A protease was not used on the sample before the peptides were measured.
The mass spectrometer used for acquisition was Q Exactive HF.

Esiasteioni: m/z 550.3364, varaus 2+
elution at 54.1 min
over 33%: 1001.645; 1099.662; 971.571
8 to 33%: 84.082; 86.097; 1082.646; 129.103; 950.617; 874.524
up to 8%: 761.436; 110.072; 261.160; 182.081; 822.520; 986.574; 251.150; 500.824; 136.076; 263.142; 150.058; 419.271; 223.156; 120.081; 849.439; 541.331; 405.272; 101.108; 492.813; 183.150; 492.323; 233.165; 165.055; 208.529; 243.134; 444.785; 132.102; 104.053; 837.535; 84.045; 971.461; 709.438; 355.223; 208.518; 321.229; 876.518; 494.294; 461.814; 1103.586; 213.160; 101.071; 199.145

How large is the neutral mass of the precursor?
Applying (m/z − 1.00728) × 2 yields 1098.658 Da.

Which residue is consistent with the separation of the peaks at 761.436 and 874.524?
The peaks are 113.088 apart, matching leucine or isoleucine (L/I) with residue mass 113.084.

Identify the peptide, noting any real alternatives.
{"KPIQRTILM": "99%"}

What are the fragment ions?
1099.662 [parent] | 971.571 [y(8)] | 84.082 [imm K-NH3] | 86.097 [imm L/I] | 950.617 [b(8)] | 874.524 [y(7)] | 761.436 [y(6)] | 263.142 [y(2)] | 150.058 [y(1)] | 419.271 [b(7)++] | 541.331 [parent-H2O++] | 101.108 [a(1)] | 104.053 [imm M] | 837.535 [b(7)] | 84.045 [imm Q-NH3] | 709.438 [internal-PIQRTI] | 321.229 [b(3)-H2O] | 101.071 [imm Q]

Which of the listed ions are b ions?
b7 and b8.

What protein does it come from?
Elongation factor 2 (EEF2, P13639), residues 445 to 453.

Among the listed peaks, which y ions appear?
y1, y2, y6, y7 and y8.

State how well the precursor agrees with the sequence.
Theoretical m/z = 550.3364, thus error = -0.1 ppm.